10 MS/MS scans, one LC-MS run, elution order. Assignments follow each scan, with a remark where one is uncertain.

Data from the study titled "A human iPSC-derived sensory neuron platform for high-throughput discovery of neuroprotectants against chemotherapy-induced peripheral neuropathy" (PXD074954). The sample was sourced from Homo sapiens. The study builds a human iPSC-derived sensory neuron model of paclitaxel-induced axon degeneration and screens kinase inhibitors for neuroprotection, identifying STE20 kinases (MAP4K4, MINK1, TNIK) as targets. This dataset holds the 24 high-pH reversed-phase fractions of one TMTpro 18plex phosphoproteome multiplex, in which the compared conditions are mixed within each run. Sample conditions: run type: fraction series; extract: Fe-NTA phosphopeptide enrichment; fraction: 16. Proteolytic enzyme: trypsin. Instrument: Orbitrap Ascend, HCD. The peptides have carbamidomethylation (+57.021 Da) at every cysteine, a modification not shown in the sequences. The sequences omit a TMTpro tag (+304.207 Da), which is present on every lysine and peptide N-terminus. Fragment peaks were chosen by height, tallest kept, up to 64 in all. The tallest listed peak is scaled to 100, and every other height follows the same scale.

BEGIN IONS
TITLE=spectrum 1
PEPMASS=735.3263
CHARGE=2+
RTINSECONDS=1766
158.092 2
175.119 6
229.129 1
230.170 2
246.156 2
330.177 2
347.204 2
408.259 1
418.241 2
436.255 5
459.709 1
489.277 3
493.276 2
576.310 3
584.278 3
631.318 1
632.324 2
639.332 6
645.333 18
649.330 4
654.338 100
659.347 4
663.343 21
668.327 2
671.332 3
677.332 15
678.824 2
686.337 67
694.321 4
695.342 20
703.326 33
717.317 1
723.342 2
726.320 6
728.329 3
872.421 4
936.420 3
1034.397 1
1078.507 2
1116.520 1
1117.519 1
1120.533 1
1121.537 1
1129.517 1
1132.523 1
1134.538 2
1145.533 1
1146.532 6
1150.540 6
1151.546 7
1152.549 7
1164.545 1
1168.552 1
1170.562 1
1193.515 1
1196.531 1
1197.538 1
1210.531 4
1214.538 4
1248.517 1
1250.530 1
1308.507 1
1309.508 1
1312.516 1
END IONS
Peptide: MGSS(ph)M(ox)SAATAR
P(correct): 0.65
Close rivals: MGS(ph)SM(ox)SAATAR, probability 0.30
Neutral mass: 1468.638 Da
Ions assigned for the leading candidate: [(175.12, "y1+"), (246.16, "y2+"), (347.20, "y3+"), (418.24, "y4+"), (489.28, "y5+"), (576.31, "y6+"), (723.34, "y7+"), (1034.40, "y10+"), (436.26, "b1+"), (493.28, "b2+"), (158.09, "y1-NH3+"), (229.13, "y2-NH3+"), (330.18, "y3-NH3+"), (659.35, "y7-CH4SO+"), (936.42, "y10-H3PO4+"), (649.33, "b4-H3PO4+"), (408.26, "a1+"), (686.34, "prec-H3PO4++"), (703.33, "prec-CH4SO++"), (726.32, "prec-H2O++")]

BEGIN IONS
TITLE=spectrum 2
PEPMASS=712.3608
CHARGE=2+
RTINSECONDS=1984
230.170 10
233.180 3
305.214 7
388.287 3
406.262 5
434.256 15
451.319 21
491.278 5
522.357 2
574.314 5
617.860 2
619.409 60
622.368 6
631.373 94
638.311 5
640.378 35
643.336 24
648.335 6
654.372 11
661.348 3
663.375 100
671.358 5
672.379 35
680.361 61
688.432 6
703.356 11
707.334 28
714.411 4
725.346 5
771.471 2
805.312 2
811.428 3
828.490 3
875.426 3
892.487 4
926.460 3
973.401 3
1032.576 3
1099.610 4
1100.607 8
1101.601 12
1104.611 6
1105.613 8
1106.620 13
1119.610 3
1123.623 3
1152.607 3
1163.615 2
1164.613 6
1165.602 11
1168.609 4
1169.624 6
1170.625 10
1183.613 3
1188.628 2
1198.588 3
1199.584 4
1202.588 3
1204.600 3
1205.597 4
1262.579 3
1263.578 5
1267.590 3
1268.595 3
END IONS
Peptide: EGM(ox)S(ph)PAK
P(correct): 0.99
Modified residues: oxidation on M3 and phosphorylation on S4
Calculated mass: 1422.7075 Da
Backbone bonds with an ion: 6 of 6
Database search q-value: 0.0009
Neutral mass: 1422.707 Da
Residues whose order the peaks leave open: none
Ions assigned: [(451.32, "y1+"), (522.36, "y2+"), (619.41, "y3+"), (434.26, "b1+"), (491.28, "b2+"), (638.31, "b3+"), (805.31, "b4+"), (973.40, "b6+"), (688.43, "y4-H3PO4+"), (892.49, "y6-H3PO4+"), (926.46, "y6-CH4SO+"), (574.31, "b3-CH4SO+"), (707.33, "b4-H3PO4+"), (875.43, "b6-H3PO4+"), (406.26, "a1+"), (663.38, "prec-H3PO4++"), (680.36, "prec-CH4SO++"), (703.36, "prec-H2O++"), (305.21, "cleaved tag")]

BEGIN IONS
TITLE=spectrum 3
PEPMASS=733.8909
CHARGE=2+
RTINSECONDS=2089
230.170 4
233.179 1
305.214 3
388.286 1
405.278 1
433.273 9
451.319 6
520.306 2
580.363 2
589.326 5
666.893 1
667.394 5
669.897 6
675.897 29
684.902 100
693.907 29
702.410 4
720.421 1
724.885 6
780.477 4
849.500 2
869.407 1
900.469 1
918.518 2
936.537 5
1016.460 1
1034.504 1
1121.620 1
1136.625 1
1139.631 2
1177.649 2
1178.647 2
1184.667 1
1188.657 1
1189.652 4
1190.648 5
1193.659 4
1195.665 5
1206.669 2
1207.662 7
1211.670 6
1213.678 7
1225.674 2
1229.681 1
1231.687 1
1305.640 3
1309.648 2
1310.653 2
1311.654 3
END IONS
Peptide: QSS(ph)LSEK
P(correct): 0.98
Modified residues: phosphorylation on S3
Calculated mass: 1465.7675 Da
Backbone bonds with an ion: 6 of 6
Neutral mass: 1465.767 Da
Residues whose order the peaks leave open: none
Ions assigned: [(451.32, "y1+"), (580.36, "y2+"), (667.39, "y3+"), (780.48, "y4+"), (1034.50, "y6+"), (433.27, "b1+"), (520.31, "b2+"), (1016.46, "b6+"), (849.50, "y5-H3PO4+"), (936.54, "y6-H3PO4+"), (589.33, "b3-H3PO4+"), (702.41, "b4-H3PO4+"), (869.41, "b5-H2O+"), (405.28, "a1+"), (684.90, "prec-H3PO4++"), (724.89, "prec-H2O++"), (305.21, "cleaved tag")]

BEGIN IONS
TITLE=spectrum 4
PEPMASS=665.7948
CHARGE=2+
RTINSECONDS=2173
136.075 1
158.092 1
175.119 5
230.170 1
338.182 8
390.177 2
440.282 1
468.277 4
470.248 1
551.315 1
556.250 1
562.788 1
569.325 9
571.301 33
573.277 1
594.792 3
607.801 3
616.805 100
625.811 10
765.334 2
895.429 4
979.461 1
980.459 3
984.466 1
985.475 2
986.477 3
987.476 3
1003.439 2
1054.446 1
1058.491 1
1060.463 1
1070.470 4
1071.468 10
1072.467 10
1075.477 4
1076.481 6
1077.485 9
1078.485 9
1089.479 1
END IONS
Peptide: YTPCS(ph)YR
P(correct): 0.95
Modified residues: phosphorylation on S5
Calculated mass: 1329.5749 Da
Backbone bonds with an ion: 4 of 6
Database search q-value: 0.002
Neutral mass: 1329.575 Da
Residues whose order the peaks leave open: P3-S5
Ions assigned: [(175.12, "y1+"), (338.18, "y2+"), (468.28, "b1+"), (569.33, "b2+"), (158.09, "y1-NH3+"), (765.33, "y6-H3PO4+"), (551.32, "b2-H2O+"), (895.43, "b5-H3PO4+"), (1058.49, "b6-H3PO4+"), (440.28, "a1+"), (616.81, "prec-H3PO4++"), (136.08, "immonium Y")]

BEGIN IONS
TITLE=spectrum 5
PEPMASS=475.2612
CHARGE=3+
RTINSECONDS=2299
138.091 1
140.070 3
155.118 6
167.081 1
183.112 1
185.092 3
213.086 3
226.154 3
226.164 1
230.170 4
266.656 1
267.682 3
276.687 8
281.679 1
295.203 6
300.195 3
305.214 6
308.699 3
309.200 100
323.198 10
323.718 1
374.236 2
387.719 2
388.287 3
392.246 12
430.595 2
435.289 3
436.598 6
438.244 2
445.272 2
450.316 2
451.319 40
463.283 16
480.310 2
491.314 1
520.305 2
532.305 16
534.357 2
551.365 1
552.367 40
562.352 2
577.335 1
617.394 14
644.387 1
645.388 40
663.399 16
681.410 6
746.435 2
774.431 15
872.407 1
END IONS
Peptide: SAS(ph)LETK
P(correct): 0.99
Modified residues: phosphorylation on S3
Calculated mass: 1422.7617 Da
Backbone bonds with an ion: 5 of 6
Neutral mass: 1422.762 Da
Residues whose order the peaks leave open: S3-L4
Ions assigned: [(451.32, "y1+"), (226.16, "y1++"), (552.37, "y2+"), (276.69, "y2++"), (681.41, "y3+"), (392.25, "b1+"), (463.28, "b2+"), (872.41, "b5+"), (534.36, "y2-H2O+"), (267.68, "y2-H2O++"), (663.40, "y3-H2O+"), (445.27, "b2-H2O+"), (532.31, "b3-H3PO4+"), (645.39, "b4-H3PO4+"), (774.43, "b5-H3PO4+"), (435.29, "a2+"), (305.21, "cleaved tag")]

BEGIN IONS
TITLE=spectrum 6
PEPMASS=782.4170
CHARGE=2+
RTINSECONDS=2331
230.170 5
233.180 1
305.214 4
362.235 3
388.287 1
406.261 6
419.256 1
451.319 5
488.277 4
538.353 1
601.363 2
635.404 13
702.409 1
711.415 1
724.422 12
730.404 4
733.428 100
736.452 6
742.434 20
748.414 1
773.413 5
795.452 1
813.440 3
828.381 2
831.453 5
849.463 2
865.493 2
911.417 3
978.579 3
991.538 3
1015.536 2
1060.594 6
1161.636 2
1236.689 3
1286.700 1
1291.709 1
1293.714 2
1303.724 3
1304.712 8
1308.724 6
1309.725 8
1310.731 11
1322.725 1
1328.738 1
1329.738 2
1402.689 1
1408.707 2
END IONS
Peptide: GGS(ph)LETPSK
P(correct): 0.99
Modified residues: phosphorylation on S3
Calculated mass: 1562.8202 Da
Backbone bonds with an ion: 8 of 8
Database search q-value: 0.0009
Neutral mass: 1562.819 Da
Residues whose order the peaks leave open: none
Ions assigned: [(451.32, "y1+"), (538.35, "y2+"), (635.40, "y3+"), (736.45, "y4+"), (865.49, "y5+"), (978.58, "y6+"), (362.24, "b1+"), (419.26, "b2+"), (828.38, "b5+"), (488.28, "b3-H3PO4+"), (601.36, "b4-H3PO4+"), (730.40, "b5-H3PO4+"), (831.45, "b6-H3PO4+"), (911.42, "b6-H2O+"), (1015.54, "b8-H3PO4+"), (733.43, "prec-H3PO4++"), (773.41, "prec-H2O++"), (305.21, "cleaved tag")]

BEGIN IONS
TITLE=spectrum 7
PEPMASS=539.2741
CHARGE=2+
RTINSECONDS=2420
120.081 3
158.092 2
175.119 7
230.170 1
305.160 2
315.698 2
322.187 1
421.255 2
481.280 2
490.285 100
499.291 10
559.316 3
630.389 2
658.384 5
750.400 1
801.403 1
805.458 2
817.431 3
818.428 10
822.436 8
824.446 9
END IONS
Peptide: GAGS(ph)VFR
P(correct): 0.98
Modified residues: phosphorylation on S4
Calculated mass: 1076.5341 Da
Backbone bonds with an ion: 4 of 6
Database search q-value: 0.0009
Neutral mass: 1076.534 Da
Residues whose order the peaks leave open: G1-G3
Ions assigned: [(175.12, "y1+"), (322.19, "y2+"), (421.26, "y3+"), (490.29, "b3+"), (158.09, "y1-NH3+"), (305.16, "y2-NH3+"), (559.32, "b4-H3PO4+"), (658.38, "b5-H3PO4+"), (805.46, "b6-H3PO4+"), (120.08, "immonium F")]

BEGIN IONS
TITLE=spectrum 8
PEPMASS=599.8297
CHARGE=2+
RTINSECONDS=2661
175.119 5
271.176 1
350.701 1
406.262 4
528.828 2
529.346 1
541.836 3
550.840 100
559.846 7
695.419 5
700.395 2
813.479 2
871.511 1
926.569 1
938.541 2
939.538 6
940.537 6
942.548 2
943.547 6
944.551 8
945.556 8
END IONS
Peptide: TPS(ph)QIIR
P(correct): 0.95
Modified residues: phosphorylation on S3
Calculated mass: 1197.6443 Da
Backbone bonds with an ion: 3 of 6
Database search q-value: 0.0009
Neutral mass: 1197.645 Da
Residues whose order the peaks leave open: P2-S3, Q4-I6
Ions assigned: [(175.12, "y1+"), (529.35, "y4+"), (406.26, "b1+"), (271.18, "y2-NH3+"), (695.42, "y6-H3PO4+"), (700.40, "b4-H3PO4+"), (813.48, "b5-H3PO4+"), (926.57, "b6-H3PO4+"), (550.84, "prec-H3PO4++")]

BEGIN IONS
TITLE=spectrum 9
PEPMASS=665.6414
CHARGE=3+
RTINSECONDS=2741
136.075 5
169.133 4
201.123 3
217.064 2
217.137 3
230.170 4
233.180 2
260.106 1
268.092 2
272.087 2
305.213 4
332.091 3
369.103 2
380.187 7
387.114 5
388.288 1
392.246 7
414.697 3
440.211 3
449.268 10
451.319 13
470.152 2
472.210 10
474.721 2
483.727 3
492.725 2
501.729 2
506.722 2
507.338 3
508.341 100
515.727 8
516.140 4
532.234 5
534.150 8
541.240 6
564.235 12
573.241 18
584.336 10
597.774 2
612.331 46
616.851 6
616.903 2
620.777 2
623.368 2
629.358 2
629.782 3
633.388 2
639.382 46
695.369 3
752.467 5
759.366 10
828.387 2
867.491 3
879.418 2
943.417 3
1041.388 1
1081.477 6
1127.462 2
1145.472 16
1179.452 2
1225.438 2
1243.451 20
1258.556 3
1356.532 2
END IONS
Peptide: SGYM(ox)S(ph)DSDLMGK
P(correct): 0.99
Modified residues: oxidation on M4 and phosphorylation on S5
Calculated mass: 1993.9023 Da
Backbone bonds with an ion: 10 of 11
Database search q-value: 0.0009
Neutral mass: 1993.902 Da
Residues whose order the peaks leave open: S5-D6
Ions assigned: [(451.32, "y1+"), (508.34, "y2+"), (639.38, "y3+"), (752.47, "y4+"), (867.49, "y5+"), (392.25, "b1+"), (449.27, "b2+"), (612.33, "b3+"), (759.37, "b4+"), (1041.39, "b6+"), (1243.45, "b8+"), (1356.53, "b9+"), (695.37, "b4-CH4SO+"), (828.39, "b5-H3PO4+"), (943.42, "b6-H3PO4+"), (1145.47, "b8-H3PO4+"), (1179.45, "b8-CH4SO+"), (1225.44, "b8-H2O+"), (1258.56, "b9-H3PO4+"), (584.34, "a3+"), (136.08, "immonium Y"), (305.21, "cleaved tag")]

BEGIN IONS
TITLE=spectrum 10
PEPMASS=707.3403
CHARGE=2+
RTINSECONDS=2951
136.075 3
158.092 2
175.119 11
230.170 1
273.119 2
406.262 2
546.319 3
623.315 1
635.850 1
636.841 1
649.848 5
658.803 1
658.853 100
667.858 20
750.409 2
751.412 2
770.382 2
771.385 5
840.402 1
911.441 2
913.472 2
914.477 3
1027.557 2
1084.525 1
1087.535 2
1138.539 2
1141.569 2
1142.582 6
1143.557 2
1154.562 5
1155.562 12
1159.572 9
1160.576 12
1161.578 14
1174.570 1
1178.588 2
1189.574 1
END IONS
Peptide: TAS(ph)FGYLDR
P(correct): 0.85
Close rivals: something unlisted, probability 0.15
Modified residues: phosphorylation on S3
Calculated mass: 1412.6662 Da
Backbone bonds with an ion: 4 of 8
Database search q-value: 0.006
Neutral mass: 1412.666 Da
Residues whose order the peaks leave open: A2-S3, G5-D8
Ions assigned: [(175.12, "y1+"), (623.32, "y5+"), (770.38, "y6+"), (406.26, "b1+"), (158.09, "y1-NH3+"), (273.12, "y2-NH3+"), (546.32, "b3-H3PO4+"), (750.41, "b5-H3PO4+"), (913.47, "b6-H3PO4+"), (1141.57, "b8-H3PO4+"), (136.08, "immonium Y")]